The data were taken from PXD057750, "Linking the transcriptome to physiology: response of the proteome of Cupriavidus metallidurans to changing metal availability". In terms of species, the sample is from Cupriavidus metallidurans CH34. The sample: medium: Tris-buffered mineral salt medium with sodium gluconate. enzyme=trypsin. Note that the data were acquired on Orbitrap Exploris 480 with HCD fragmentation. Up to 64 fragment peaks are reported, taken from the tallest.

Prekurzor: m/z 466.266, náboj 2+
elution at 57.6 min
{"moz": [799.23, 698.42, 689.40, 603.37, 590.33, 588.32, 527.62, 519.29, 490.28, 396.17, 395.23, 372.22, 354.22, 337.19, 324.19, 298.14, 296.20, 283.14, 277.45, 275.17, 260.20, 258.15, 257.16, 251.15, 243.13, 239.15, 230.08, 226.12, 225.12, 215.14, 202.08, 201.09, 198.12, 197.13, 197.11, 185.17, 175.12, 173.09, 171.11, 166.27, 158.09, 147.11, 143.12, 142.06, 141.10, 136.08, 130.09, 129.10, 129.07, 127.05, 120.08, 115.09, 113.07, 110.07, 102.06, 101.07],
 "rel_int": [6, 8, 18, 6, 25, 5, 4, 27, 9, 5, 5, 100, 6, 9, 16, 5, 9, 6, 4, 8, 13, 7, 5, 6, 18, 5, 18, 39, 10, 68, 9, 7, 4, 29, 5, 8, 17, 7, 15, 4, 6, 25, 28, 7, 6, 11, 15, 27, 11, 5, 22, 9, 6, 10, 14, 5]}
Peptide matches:
1) ELVAFPQK, 99%
Calculated monoisotopic mass: 930.5175 Da
Matched intensity: 64%
Cleavages seen: 6 of 7
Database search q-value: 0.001
Taxon: Cupriavidus metallidurans
Residues whose order the peaks leave open: E1-L2
Ions assigned:
imm Q	101.07
a1	102.06
imm F	120.08
y1-H2O	129.10
y1-NH3	130.09
int(VA-CO)	143.12
y1	147.11
int(VA)	171.11
int(PQ-CO)	198.12
a2	215.14
b2-H2O	225.12
int(PQ)	226.12
b2	243.13
y2-H2O	257.16
y2-NH3	258.15
y2	275.17
b3-H2O	324.19
y3	372.22
b4-H2O	395.23
y4	519.29
y5	590.33
y6	689.40